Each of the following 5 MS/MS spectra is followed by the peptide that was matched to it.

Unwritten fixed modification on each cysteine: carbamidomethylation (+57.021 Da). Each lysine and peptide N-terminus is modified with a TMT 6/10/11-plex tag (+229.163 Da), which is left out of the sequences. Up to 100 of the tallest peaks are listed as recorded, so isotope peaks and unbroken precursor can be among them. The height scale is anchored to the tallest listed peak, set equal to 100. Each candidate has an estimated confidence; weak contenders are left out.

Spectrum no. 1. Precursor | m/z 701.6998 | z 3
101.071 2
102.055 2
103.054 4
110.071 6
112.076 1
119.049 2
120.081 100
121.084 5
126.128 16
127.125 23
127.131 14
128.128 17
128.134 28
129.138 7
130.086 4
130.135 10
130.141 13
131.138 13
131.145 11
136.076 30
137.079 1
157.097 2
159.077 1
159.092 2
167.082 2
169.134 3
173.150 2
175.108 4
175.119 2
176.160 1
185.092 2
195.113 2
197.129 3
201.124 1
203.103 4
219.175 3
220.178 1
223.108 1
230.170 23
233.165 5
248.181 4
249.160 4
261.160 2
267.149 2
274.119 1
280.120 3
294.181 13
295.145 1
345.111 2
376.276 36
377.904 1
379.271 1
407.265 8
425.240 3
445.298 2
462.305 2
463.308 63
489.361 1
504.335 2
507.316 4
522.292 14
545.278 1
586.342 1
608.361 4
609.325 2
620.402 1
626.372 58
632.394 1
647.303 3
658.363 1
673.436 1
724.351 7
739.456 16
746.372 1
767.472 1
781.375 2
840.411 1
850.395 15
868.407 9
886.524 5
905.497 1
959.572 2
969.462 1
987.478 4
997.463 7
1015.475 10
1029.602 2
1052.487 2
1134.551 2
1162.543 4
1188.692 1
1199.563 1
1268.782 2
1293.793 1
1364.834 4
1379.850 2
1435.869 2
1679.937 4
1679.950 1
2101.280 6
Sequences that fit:
1. GEEATWTCTVLYSK | 90%
Theoretical neutral mass: 2102.0760 Da
Precursor error: +0.8 ppm
Intensity explained: 53%
Bond coverage: 5 of 13
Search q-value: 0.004
Observed mass: 2102.078 Da
Residues the ladder does not order: G1-E3, A4-V10
Interpreted peaks:
376.276 → y1
463.308 → y2
626.372 → y3
739.456 → y4
545.278 → b3
445.298 → y2-H2O
608.361 → y3-H2O
102.055 → E immonium
136.076 → Y immonium
159.092 → W immonium
230.170 → intact tag
126.128 → tag reporter
127.125 → tag reporter
127.131 → tag reporter
128.128 → tag reporter
128.134 → tag reporter
129.138 → tag reporter
130.135 → tag reporter
130.141 → tag reporter
131.138 → tag reporter
131.145 → tag reporter
137.079 → Y immonium isotope

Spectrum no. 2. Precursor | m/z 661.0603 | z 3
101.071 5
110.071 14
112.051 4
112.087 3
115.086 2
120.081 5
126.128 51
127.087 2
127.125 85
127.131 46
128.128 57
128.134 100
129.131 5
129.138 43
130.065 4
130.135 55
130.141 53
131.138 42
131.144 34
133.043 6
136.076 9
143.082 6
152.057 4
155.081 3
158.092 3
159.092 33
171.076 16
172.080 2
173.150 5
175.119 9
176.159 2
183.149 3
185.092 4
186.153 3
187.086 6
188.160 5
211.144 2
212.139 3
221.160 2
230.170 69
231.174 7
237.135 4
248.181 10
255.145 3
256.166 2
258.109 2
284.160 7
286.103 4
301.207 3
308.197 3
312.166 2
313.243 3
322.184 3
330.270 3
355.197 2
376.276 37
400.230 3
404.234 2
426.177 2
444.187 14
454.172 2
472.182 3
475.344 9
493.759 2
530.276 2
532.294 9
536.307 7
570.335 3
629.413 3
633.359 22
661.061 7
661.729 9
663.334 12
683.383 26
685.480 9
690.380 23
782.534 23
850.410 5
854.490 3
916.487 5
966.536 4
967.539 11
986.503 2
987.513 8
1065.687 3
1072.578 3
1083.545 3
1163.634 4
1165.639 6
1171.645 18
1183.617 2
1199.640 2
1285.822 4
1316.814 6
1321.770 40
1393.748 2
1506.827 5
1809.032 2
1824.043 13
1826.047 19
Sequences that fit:
1. SSQMPRPSVPPLVK | 99%
Theoretical neutral mass: 1980.1596 Da
Precursor error: -0.3 ppm
Intensity explained: 63%
Bond coverage: 9 of 13
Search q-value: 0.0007
Observed mass: 1980.159 Da
Residues the ladder does not order: S1-S2, P5-R6, P7-V9
Interpreted peaks:
376.276 → y1
475.344 → y2
685.480 → y4
782.534 → y5
1065.687 → y8
404.234 → b2
532.294 → b3
663.334 → b4
916.487 → b6
1199.640 → b9
1393.748 → b11
1506.827 → b12
1083.545 → b8-NH3
1171.645 → a9
661.061 → parent+++
101.071 → Q immonium
112.087 → R-NH3 immonium
230.170 → intact tag
126.128 → tag reporter
127.125 → tag reporter
127.131 → tag reporter
128.128 → tag reporter
128.134 → tag reporter
129.131 → tag reporter
129.138 → tag reporter
130.135 → tag reporter
130.141 → tag reporter
131.138 → tag reporter
131.144 → tag reporter
231.174 → intact tag isotope

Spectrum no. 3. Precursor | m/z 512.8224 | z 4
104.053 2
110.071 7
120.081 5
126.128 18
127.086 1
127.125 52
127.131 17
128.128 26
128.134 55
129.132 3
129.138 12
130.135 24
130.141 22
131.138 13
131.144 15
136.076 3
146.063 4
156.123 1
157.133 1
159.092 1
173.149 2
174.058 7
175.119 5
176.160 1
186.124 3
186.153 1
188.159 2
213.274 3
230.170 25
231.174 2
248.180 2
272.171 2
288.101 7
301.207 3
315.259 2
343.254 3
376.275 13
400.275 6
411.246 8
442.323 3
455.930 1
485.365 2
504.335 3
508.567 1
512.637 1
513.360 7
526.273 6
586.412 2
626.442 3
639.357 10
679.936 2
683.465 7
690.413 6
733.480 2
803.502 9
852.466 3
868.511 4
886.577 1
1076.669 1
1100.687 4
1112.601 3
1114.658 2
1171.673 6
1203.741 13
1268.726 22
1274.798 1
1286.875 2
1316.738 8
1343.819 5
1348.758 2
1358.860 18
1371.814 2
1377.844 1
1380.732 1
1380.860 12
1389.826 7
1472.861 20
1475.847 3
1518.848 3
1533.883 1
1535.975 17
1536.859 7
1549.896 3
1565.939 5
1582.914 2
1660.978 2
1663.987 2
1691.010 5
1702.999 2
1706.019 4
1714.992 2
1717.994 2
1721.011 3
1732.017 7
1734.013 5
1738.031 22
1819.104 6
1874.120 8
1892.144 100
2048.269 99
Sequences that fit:
1. IKGEKDWQK | 90%
Theoretical neutral mass: 2047.2601 Da
Precursor error: +0.2 ppm
Intensity explained: 49%
Bond coverage: 6 of 8
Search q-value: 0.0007
Observed mass: 2047.260 Da
Residues the ladder does not order: G3-E4, K5-D6
Interpreted peaks:
376.275 → y1
504.335 → y2
690.413 → y3
1348.758 → y7
1706.019 → y8
343.254 → b1
886.577 → b4
1358.860 → b6
679.936 → b6++
315.259 → a1
508.567 → parent-NH3++++
2048.269 → parent
159.092 → W immonium
230.170 → intact tag
126.128 → tag reporter
127.125 → tag reporter
127.131 → tag reporter
128.128 → tag reporter
128.134 → tag reporter
129.132 → tag reporter
129.138 → tag reporter
130.135 → tag reporter
130.141 → tag reporter
131.138 → tag reporter
131.144 → tag reporter
231.174 → intact tag isotope

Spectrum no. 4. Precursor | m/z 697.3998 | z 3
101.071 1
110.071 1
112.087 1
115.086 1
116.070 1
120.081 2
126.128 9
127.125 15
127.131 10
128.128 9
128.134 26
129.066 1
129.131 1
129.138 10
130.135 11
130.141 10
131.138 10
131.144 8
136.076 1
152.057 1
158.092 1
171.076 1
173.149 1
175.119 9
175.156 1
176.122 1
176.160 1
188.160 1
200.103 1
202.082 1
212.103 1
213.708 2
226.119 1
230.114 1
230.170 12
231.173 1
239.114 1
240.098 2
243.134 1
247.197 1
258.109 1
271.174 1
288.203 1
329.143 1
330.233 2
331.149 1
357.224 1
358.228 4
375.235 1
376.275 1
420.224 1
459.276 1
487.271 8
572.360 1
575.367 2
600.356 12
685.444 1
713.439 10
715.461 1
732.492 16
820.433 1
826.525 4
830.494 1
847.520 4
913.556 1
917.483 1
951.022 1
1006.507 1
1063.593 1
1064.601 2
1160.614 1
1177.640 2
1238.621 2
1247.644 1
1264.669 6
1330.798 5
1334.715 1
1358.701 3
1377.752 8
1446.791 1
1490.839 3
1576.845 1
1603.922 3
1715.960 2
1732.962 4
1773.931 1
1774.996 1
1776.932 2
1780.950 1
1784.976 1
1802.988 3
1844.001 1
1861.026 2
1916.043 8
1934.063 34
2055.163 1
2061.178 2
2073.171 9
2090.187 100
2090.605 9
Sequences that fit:
1. QELILSNSEDKSIR | 99%
Theoretical neutral mass: 2089.1785 Da
Precursor error: -0.4 ppm
Intensity explained: 76%
Bond coverage: 12 of 13
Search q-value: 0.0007
Observed mass: 2089.178 Da
Residues the ladder does not order: S8-E9
Interpreted peaks:
175.119 → y1
288.203 → y2
375.235 → y3
732.492 → y4
847.520 → y5
1063.593 → y7
1177.640 → y8
1264.669 → y9
1377.752 → y10
1490.839 → y11
1603.922 → y12
1732.962 → y13
358.228 → b1
487.271 → b2
600.356 → b3
713.439 → b4
826.525 → b5
913.556 → b6
1358.701 → b10
1715.960 → b11
1802.988 → b12
158.092 → y1-NH3
271.174 → y2-NH3
357.224 → y3-H2O
715.461 → y4-NH3
830.494 → y5-NH3
1160.614 → y8-NH3
1247.644 → y9-NH3
1784.976 → b12-H2O
330.233 → a1
459.276 → a2
572.360 → a3
685.444 → a4
1774.996 → a12
2090.187 → parent
101.071 → Q immonium
112.087 → R-NH3 immonium
230.170 → intact tag
126.128 → tag reporter
127.125 → tag reporter
127.131 → tag reporter
128.128 → tag reporter
128.134 → tag reporter
129.131 → tag reporter
129.138 → tag reporter
130.135 → tag reporter
130.141 → tag reporter
131.138 → tag reporter
131.144 → tag reporter
176.122 → y1 isotope
231.173 → intact tag isotope

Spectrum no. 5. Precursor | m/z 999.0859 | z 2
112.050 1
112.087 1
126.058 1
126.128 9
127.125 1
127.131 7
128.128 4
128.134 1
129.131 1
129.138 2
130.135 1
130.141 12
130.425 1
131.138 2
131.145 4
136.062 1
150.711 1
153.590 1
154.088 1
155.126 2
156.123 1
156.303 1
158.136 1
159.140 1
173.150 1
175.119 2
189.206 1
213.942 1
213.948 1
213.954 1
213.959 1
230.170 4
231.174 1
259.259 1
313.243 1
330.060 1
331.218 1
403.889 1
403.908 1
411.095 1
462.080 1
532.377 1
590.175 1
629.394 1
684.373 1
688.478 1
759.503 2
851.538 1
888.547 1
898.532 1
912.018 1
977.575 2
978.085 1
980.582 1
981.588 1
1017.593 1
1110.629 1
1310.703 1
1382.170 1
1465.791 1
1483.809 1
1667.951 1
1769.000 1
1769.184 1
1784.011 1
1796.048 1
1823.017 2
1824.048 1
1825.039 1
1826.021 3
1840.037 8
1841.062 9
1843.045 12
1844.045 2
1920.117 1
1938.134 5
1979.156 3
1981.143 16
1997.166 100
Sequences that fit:
1. TKYEEEINKR | 90%
Theoretical neutral mass: 1996.1562 Da
Precursor error: +0.5 ppm
Intensity explained: 66%
Bond coverage: 8 of 9
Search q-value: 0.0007
Observed mass: 1996.157 Da
Residues the ladder does not order: I7-N8
Interpreted peaks:
175.119 → y1
532.377 → y2
759.503 → y4
888.547 → y5
1017.593 → y6
331.218 → b1
688.478 → b2
851.538 → b3
980.582 → b4
1465.791 → b8
629.394 → y3-NH3
1997.166 → parent
112.087 → R-NH3 immonium
230.170 → intact tag
126.128 → tag reporter
127.125 → tag reporter
127.131 → tag reporter
128.128 → tag reporter
128.134 → tag reporter
129.131 → tag reporter
129.138 → tag reporter
130.135 → tag reporter
130.141 → tag reporter
131.138 → tag reporter
131.145 → tag reporter
231.174 → intact tag isotope
981.588 → b4 isotope

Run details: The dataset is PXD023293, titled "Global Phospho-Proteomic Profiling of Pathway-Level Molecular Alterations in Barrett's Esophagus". Sample species: Homo sapiens. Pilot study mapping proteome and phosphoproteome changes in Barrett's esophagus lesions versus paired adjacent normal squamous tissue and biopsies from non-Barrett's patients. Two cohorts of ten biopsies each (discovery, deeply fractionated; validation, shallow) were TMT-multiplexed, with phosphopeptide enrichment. The protease here was trypsin. Analysis was carried out on Q Exactive HF-X. Peaks come from MaxQuant's processed lists, in which most multiply charged fragments are given as 1+.